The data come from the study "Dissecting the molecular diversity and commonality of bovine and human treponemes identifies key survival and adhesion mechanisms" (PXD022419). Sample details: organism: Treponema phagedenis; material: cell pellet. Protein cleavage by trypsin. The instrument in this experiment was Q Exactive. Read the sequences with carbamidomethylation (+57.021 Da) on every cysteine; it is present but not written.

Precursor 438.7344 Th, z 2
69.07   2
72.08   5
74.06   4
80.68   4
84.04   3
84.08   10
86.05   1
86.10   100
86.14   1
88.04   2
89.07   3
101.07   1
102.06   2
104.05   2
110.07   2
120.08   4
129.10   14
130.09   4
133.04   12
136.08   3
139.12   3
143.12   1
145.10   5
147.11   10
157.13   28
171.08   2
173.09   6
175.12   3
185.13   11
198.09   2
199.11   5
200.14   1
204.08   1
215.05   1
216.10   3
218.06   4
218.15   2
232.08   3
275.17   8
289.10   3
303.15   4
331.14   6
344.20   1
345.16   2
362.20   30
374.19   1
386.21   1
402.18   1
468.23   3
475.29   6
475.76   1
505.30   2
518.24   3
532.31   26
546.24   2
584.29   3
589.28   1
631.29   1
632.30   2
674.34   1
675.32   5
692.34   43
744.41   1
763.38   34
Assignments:
y(1)+: 147.11
y(2)+: 218.15
y(3)+: 275.17
y(4)+: 362.20
y(5)+: 475.29
y(6)+: 532.31
y(7)+: 692.34
y(8)+: 763.38
b(2)+: 185.13
b(3)+: 345.16
b(4)+: 402.18
y(1)-H2O+: 129.10
y(1)-NH3+: 130.09
y(2)-H2O+: 200.14
y(4)-H2O+: 344.20
y(4)-NH3++: 173.09
y(7)-NH3+: 675.32
a(2)+: 157.13
a(4)+: 374.19
int. SGA-H2O: 198.09
int. AC-CO: 204.08
int. SGA: 216.10
int. CG: 218.06
int. AC: 232.08
int. ACG: 289.10
int. CGI: 331.14
K-NH3 immonium: 84.08
L/I immonium: 86.10
C(cam) immonium: 133.04
Top candidate: IACGISGAK [very strong]
PTMs: only the fixed ones; Formula: C36H65N11O12S; Error: +0.9 ppm; Cleavages seen: 8 of 8; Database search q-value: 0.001; Protein: Cyclohex-1-ene-1-carbonyl-CoA dehydrogenase (FUT82_13575, A0A0B7GZ80); Peptide ends: one end was not made by the enzyme